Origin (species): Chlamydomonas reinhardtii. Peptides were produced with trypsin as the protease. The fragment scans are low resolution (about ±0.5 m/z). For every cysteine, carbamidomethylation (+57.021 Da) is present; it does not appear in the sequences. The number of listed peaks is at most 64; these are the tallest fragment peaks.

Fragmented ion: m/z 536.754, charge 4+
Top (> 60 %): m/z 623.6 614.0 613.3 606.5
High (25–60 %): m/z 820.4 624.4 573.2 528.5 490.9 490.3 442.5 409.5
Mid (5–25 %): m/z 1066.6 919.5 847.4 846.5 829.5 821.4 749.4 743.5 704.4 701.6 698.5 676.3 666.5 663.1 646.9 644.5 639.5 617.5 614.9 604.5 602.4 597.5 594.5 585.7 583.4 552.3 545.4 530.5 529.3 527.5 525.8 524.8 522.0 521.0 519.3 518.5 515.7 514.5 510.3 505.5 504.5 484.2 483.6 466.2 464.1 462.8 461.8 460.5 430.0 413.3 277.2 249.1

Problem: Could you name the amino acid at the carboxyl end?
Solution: K (lysine).

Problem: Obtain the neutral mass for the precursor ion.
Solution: 2142.987 Da, i.e. (m/z − 1.00728) × 4.

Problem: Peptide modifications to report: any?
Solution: Yes, specifically oxidation on M9.

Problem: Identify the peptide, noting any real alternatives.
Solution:
1) YLLDDEAVM[Oxidation]VGGANHSHATK - 0.99

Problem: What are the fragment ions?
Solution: 249.1 = a2 | 277.2 = b2 | 409.5 = y12+++ | 442.5 = y13+++ | 461.8 = y9++ | 466.2 = y14+++ | 490.3 = y10++ | 505.5 = b4 | 583.4 = b10++ | 602.4 = b5-H2O | 604.5 = y12-H2O++ | 613.3 = y12++ | 623.6 = y18+++ | 663.1 = y13++ | 676.3 = b13++ | 698.5 = y14++ | 749.4 = b6 | 820.4 = b7 or y16++ | 919.5 = b8 | 1066.6 = b9

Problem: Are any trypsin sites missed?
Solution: There are none.